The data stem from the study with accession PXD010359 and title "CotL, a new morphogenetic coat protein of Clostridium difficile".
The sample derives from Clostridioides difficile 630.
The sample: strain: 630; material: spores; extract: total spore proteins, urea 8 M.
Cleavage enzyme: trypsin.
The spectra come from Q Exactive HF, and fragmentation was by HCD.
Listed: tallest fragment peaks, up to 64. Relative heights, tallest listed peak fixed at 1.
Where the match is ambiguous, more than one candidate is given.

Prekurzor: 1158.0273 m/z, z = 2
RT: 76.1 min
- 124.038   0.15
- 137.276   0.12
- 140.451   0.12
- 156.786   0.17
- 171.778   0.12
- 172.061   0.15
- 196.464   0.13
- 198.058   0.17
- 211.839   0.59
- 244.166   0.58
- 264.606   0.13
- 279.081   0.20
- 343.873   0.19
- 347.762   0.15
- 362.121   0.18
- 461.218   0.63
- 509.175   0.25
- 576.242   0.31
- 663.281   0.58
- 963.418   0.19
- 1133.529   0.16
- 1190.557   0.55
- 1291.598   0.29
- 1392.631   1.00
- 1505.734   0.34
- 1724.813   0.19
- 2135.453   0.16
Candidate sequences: {"MM[Oxidation]TEMGLLTTGGLSNVSN[Deamidated]GC[Carbamidomethyl]PK": 0.60, "M[Oxidation]MTEMGLLTTGGLSNVSN[Deamidated]GC[Carbamidomethyl]PK": 0.35}
Fragment assignments (first sequence):
- 124.038   0.15 ?
- 137.276   0.12 ?
- 140.451   0.12 ?
- 156.786   0.17 ?
- 171.778   0.12 ?
- 172.061   0.15 ?
- 196.464   0.13 ?
- 198.058   0.17 ?
- 211.839   0.59 ?
- 244.166   0.58 y2+
- 264.606   0.13 ?
- 279.081   0.20 b2+
- 343.873   0.19 ?
- 347.762   0.15 ?
- 362.121   0.18 b3-H2O+
- 461.218   0.63 y4+
- 509.175   0.25 b4+
- 576.242   0.31 y5+
- 663.281   0.58 y6+
- 963.418   0.19 y9+
- 1133.529   0.16 y11+
- 1190.557   0.55 y12+
- 1291.598   0.29 y13+
- 1392.631   1.00 y14+
- 1505.734   0.34 y15+
- 1724.813   0.19 ?
- 2135.453   0.16 ?